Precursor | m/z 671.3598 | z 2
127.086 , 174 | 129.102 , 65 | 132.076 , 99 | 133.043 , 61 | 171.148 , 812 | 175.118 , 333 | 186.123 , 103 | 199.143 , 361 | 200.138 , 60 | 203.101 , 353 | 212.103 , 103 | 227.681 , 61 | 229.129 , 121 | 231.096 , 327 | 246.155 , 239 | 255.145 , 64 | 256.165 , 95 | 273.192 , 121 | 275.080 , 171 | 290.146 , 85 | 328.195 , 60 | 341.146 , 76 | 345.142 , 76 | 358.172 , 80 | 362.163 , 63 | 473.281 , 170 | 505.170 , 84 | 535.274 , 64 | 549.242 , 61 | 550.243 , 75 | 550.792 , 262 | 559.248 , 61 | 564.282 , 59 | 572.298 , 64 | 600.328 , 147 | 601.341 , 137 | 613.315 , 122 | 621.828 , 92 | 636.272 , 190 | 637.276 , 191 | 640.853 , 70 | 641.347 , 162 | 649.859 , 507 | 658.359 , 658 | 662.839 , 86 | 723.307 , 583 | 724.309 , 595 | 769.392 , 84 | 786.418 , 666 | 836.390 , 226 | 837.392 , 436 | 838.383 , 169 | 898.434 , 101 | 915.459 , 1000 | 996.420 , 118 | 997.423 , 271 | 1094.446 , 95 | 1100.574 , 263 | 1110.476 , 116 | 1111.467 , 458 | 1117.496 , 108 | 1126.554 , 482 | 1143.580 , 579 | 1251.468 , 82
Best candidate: VVGK(carb)EQGQNLAR (90%)
Modified residues: carbamylation on K4
Elemental formula: C55H96N20O19
Theoretical neutral mass: 1340.7161 Da
Mass error: -8.2 ppm
Share of listed intensity explained: 46%
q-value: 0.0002
Observed mass: 1340.705 Da
Order not shown by the fragments: N9-L10
Explained peaks: y1 +R at 175.118; y2 +A at 246.155; y4 +NL at 473.281; y5 +Q at 601.341; y6 +G at 658.359; y7 +Q at 786.418; y8 +E at 915.459; y10 +GK(carb) at 1143.580; y10^2+ at 572.298; y11^2+ +V at 621.828; b2 +VV at 199.143; b3 +G at 256.165; y2-NH3 at 229.129; y7-NH3 at 769.392; y8-NH3 at 898.434; y9-NH3^2+ at 535.274; y10-NH3 at 1126.554; y11-NH3^2+ at 613.315; a2 at 171.148; internal VGK(carb) at 328.195; internal GK(carb)E at 358.172

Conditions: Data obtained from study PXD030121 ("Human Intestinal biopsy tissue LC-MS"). Species: Homo sapiens. Conditions of this sample: material: colon biopsy tissue; clinical group: severe ulcerative colitis; treatment: none (no infliximab history). The digest was prepared with trypsin. Instrument and fragmentation method: Orbitrap Exploris 480, HCD.